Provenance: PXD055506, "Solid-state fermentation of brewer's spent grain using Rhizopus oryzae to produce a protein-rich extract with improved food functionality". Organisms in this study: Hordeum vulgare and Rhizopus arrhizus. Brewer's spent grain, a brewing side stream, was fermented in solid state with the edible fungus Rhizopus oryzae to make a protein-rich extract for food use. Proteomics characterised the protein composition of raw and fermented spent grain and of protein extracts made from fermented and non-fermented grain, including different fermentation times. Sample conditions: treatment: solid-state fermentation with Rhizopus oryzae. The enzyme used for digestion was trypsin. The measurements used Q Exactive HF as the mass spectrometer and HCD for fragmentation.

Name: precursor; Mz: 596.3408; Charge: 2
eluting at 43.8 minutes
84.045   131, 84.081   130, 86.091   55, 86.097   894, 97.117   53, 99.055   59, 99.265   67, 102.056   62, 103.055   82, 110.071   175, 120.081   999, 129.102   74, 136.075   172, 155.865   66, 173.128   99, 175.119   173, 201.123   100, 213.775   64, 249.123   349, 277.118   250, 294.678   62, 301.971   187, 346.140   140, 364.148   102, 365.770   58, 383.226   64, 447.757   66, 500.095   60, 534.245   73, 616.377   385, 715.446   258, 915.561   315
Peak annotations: 84.045 [imm(E-H2O)] | 86.097 [imm(L/I)] | 102.056 [imm(E)] | 120.081 [imm(F)] | 173.128 [int. SL-CO] | 175.119 [y1] | 201.123 [int. SL] | 249.123 [a2] | 277.118 [b2] | 346.140 [b3-H2O] | 364.148 [b3] | 616.377 [y6] | 715.446 [y7] | 915.561 [y9]
Rank 1: FESLVSGLIAR
Confidence in the match: very high
PTMs: none; Calculated mass: 1190.6659 Da; Precursor mass error: +0.9 ppm; Matched intensity: 73%; Bonds covered: 5 of 10; Protein: Heat shock 70 kDa protein, mitochondrial (LOC123444460, M0WFD2); Taxon: Hordeum vulgare; Precursor neutral mass: 1190.667 Da